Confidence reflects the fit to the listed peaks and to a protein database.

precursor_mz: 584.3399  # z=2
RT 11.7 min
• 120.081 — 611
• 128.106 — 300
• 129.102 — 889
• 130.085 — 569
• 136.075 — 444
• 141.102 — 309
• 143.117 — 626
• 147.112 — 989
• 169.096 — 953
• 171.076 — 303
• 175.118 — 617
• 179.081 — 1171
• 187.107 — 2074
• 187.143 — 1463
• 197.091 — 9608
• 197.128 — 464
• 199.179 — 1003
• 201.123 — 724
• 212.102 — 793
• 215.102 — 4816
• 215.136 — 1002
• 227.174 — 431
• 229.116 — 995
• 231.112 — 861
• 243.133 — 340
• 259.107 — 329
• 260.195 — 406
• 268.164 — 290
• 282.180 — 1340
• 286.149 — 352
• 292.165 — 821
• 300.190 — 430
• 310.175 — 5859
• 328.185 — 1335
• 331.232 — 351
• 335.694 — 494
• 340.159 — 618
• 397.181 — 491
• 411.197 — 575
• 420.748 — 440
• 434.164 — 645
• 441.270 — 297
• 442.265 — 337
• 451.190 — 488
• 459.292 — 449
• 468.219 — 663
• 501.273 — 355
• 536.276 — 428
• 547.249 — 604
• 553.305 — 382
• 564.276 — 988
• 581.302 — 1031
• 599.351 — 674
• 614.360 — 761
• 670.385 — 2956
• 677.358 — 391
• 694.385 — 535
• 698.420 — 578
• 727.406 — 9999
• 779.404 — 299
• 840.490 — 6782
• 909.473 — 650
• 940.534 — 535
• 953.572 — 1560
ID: (ac)-ATIIGPNQALK (confidence 80%)
Precursor neutral mass: 1166.665 Da
Peaks accounted for:
727.406: y7
197.091: b2-H2O
840.490: y8
310.175: b3-H2O
215.102: b2
670.385: y6
187.107: a2
953.572: y9
187.143: TI-CO internal
328.185: b3
199.179: II-CO internal
215.136: TI internal
147.112: y1
129.102: y1-H2O
212.102: PN internal
340.159: PNQ internal
411.197: PNQA internal
130.085: y1-NH3
335.694: y6 2+
397.181: GPNQ internal
197.128: TI-H2O internal
459.292: y4
420.748: y8 2+
227.174: II internal
300.190: a3
260.195: y2
331.232: y3
442.265: y4-NH3
441.270: b4
268.164: IGP internal

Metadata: Species listed for the study: Dictyostelium discoideum and Salmonella enterica subsp. enterica serovar Typhimurium str. 14028S. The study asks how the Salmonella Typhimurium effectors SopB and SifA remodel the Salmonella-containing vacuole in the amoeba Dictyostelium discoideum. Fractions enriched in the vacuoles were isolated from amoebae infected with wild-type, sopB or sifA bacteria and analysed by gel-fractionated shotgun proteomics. Recorded for this sample: fraction: gel slice 3. The enzyme used for digestion was trypsin. The measurements used Q Exactive as the mass spectrometer and HCD for fragmentation.